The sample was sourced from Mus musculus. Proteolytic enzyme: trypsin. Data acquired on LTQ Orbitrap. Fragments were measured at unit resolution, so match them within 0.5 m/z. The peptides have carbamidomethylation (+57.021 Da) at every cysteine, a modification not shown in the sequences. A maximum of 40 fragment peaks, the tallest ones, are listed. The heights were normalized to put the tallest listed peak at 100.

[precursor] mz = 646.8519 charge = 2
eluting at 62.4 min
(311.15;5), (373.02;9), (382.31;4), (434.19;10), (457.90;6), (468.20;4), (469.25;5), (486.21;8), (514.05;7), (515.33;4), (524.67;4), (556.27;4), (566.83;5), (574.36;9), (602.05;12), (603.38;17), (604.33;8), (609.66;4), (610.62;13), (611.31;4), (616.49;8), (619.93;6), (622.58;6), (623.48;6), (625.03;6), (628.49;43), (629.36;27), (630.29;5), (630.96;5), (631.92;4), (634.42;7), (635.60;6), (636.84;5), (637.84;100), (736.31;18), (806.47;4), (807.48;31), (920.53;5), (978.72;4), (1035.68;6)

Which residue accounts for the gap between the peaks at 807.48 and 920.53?
It works out to 113.05, which fits leucine or isoleucine (L/I) (residue mass 113.08).

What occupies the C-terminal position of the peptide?
The residue is lysine (K).

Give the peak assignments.
311.15 y3+ +GTK[Label:13C(6)], 382.31 y4+ +A, 736.31 y7+ +IQL, 807.48 y8+ +A, 920.53 y9+ +I, 1035.68 y10+ +D, 566.83 y11++ +P, 373.02 b3+ +CPD, 486.21 b4+ +I, 468.20 b4-H2O+, 637.84 p-H2O++

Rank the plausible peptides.
CPDIAIQLAGTK[Label:13C(6)], probability 0.99

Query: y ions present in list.
y3, y4, y7, y8, y9, y10 and y11.

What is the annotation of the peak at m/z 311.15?
At m/z 311.15: y3+, corresponding to the last 3 residues (GTK), charge 1+.

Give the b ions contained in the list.
b3 and b4.

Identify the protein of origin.
Glutathione synthetase (Gss, P51855), residues 294 to 305 (not unique: other genes encoding it, 1).